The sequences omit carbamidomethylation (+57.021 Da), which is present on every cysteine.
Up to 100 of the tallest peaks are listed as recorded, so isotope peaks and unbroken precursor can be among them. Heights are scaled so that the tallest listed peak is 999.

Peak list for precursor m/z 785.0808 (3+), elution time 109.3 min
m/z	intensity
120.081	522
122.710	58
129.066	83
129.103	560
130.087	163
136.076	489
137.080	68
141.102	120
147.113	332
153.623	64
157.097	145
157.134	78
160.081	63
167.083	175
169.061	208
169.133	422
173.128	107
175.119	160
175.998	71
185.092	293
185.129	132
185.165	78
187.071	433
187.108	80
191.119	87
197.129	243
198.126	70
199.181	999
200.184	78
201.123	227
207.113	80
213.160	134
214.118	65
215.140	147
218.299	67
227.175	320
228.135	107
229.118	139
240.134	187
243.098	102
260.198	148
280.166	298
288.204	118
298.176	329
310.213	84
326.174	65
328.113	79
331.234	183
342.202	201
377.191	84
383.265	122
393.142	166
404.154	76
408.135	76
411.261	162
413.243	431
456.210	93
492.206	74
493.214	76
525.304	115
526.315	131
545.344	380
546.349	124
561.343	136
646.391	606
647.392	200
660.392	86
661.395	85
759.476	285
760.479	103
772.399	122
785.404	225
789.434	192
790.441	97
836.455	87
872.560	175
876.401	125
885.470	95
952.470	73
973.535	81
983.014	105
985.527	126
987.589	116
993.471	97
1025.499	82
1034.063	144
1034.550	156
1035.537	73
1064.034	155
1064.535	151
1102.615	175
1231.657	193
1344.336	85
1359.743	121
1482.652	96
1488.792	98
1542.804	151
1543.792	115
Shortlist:
  IIYNDFVEKEDDIITGTVIR, probability 0.99
PTMs: none
Formula: C106H169N25O35
Theoretical neutral mass: 2352.2213 Da
Precursor mass error: -0.3 ppm
Cleavages seen: 12 of 19
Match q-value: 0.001
Residues whose order the peaks leave open: Y3-V7, G16-V18
Peak labels: a2 199.181, y6 646.391, Imm-F 120.081, Imm-Y 136.076, y5 545.344, b2 227.175, y7 759.476, DII internal 342.202, y6 iso1 647.392, y11 1231.657, y8 872.560, y10 1102.615, YND internal 393.142, y1 175.119, y18^2 1064.034, y18^2 iso1 1064.535, y5 iso1 546.349, y12 1359.743, y2 288.204, y9 987.589, y7 iso1 760.479, y13 1488.792, a2 iso1 200.184, Imm-Y iso1 137.080

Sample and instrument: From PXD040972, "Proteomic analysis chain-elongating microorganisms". Recorded for this sample: organism: Clostridium kluyveri-dominated enrichment culture; material: cell pellet; medium: mineral medium. Enzyme used for proteolysis: trypsin. Data were collected with HCD fragmentation on Q Exactive.